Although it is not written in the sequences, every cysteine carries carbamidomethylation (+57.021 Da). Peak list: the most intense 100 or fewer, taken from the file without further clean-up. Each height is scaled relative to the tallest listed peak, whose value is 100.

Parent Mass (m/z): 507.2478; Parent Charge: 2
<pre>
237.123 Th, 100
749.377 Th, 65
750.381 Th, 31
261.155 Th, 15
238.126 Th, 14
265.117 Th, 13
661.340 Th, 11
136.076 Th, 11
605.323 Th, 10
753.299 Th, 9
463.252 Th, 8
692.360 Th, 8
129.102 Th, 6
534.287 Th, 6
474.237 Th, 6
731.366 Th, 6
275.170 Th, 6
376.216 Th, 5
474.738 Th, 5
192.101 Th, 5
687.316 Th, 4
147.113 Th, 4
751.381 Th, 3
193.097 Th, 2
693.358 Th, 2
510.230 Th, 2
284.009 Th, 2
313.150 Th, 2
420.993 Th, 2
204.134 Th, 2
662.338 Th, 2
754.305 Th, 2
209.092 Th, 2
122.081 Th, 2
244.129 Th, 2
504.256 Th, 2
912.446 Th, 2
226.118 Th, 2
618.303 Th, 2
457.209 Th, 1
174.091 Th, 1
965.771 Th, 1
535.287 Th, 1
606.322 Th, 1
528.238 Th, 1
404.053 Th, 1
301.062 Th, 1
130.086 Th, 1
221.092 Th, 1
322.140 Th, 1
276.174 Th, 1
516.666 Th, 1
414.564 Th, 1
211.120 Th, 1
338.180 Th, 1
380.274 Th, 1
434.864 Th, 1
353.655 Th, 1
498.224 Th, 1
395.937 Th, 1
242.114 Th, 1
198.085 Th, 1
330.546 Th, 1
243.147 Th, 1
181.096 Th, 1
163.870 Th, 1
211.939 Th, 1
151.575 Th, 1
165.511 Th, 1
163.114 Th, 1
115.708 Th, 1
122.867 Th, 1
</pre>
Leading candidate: TYGSAASTAGK (0.99)
PTMs: none
Precursor error: -1.5 ppm
Explained intensity: 75%
Protein match: Beta-taxilin (TXLNB, Q8N3L3)
Protein positions: 69-79
Species: Homo sapiens
Precursor neutral mass: 1012.481 Da
Order not fixed by the main ion series: none
Peak identities:
147.113 y1 +K
204.134 y2 +G
275.170 y3 +A
376.216 y4 +T
463.252 y5 +S
534.287 y6 +A
605.323 y7 +A
692.360 y8 +S
749.377 y9 +G
912.446 y10 +Y
265.117 b2 +TY
322.140 b3 +G
129.102 y1-H2O
130.086 y1-NH3
731.366 y9-H2O
237.123 a2
193.097 int YG-CO
221.092 int YG
136.076 immonium Y
238.126 a2 13C
276.174 y3 13C
535.287 y6 13C
606.322 y7 13C
693.358 y8 13C
750.381 y9 13C
751.381 y9 13C2

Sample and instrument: The sample was prepared from Homo sapiens. Peptides were fragmented with HCD.